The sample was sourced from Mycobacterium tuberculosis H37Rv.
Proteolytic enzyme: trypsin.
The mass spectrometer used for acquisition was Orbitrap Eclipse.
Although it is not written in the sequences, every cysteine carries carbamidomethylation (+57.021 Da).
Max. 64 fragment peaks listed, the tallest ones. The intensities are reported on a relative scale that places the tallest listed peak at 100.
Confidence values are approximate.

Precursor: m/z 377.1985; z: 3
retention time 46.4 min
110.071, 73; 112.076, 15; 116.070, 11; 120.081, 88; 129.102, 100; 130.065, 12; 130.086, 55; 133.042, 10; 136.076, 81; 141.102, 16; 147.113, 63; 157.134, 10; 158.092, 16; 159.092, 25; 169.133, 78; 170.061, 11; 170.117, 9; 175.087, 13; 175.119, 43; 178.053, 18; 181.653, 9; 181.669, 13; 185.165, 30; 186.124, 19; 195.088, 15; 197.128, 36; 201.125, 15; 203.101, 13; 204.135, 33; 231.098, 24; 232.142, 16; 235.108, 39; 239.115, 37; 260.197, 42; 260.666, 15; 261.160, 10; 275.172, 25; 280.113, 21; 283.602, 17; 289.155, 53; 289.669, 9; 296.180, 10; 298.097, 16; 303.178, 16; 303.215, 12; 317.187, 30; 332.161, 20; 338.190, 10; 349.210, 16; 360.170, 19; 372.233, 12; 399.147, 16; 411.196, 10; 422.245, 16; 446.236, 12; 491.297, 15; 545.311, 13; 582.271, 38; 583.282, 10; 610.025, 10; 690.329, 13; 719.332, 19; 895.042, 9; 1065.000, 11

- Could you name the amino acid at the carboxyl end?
  Residue: lysine (K).

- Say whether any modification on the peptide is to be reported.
  None.

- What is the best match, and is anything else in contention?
    PVLTHCFAGK (99%)

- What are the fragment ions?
  129.10 → y1-18
120.08 → immonium F
169.13 → a2
110.07 → immonium H
147.11 → y1
130.09 → y1-17
582.27 → y5
197.13 → b2
204.14 → y2
275.17 → y3
360.17 → y6^2+
719.33 → y6
186.12 → y2-18
422.25 → y4
399.15 → internal THC
690.33 → b6-18
133.04 → immonium C(cam)

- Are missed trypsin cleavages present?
  The peptide contains none.

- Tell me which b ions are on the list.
  b2.

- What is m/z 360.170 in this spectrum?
  m/z: 360.170 | Ion: y6^2+ | Description: the last 6 residues (HCFAGK), charge 2+

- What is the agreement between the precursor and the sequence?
  The calculated m/z is 377.1989, so the error is -1.2 ppm.